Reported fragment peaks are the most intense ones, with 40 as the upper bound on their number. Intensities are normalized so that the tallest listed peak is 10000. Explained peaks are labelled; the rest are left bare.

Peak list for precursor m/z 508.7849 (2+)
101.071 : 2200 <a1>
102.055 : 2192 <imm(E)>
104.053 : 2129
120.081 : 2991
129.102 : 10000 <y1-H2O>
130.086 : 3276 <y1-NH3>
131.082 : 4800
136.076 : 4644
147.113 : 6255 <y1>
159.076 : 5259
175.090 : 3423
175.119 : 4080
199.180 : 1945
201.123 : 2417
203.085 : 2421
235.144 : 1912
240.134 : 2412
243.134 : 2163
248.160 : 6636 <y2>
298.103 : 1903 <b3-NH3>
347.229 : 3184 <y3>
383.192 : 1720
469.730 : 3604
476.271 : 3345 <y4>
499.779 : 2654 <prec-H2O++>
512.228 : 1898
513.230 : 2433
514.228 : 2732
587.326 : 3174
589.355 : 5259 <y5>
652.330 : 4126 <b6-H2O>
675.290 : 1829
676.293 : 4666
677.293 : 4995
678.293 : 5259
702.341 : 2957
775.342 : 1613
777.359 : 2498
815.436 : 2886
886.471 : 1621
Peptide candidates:
#1 QGEILEVTK, probability 0.99
Modifications: none | Chemical formula: C44H77N11O16 | Calculated mass: 1015.5550 Da | Precursor error: +0.3 ppm | Bond coverage: 5 of 8 | Stretches of unproven order: Q1-I4

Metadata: The sample material stems from Drosophila melanogaster. Cleavage enzyme: trypsin. Acquisition: HCD on Q Exactive.